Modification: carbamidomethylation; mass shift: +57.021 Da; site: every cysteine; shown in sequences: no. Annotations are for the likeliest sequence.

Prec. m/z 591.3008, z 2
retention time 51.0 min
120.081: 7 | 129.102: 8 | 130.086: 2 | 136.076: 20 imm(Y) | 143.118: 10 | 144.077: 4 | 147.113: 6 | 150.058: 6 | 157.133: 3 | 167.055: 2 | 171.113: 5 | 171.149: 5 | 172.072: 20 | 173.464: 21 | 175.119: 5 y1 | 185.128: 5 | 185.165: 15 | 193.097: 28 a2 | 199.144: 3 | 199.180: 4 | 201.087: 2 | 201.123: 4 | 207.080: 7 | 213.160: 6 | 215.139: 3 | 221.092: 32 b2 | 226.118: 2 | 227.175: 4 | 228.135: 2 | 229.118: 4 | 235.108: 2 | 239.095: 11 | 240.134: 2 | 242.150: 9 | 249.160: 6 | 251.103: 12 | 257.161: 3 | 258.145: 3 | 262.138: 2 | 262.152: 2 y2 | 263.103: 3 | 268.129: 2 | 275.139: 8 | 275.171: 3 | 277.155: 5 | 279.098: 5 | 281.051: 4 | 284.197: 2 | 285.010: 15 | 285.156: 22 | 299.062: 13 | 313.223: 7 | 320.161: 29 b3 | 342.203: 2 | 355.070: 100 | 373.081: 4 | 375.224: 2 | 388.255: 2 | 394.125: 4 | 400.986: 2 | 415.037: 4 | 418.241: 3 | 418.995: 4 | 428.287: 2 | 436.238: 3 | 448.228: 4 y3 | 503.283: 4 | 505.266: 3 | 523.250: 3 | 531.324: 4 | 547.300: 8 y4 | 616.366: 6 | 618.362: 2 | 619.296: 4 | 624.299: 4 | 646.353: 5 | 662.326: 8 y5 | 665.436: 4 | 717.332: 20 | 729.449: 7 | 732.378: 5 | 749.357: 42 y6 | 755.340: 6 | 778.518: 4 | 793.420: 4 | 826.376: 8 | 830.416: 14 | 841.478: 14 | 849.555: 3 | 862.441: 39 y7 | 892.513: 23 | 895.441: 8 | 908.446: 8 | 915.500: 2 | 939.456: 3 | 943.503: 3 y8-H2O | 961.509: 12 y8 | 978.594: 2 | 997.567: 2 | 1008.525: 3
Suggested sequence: GYVISDVWSR - 99%
Elemental formula: C54H80N14O16; Theoretical neutral mass: 1180.5877 Da; Mass error: -0.5 ppm; Explained intensity: 28%; Bond coverage: 8 of 9; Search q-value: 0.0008; Measured neutral mass: 1180.587 Da

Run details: Digestion of the proteins employed trypsin. Run on Orbitrap Fusion, fragmented with HCD.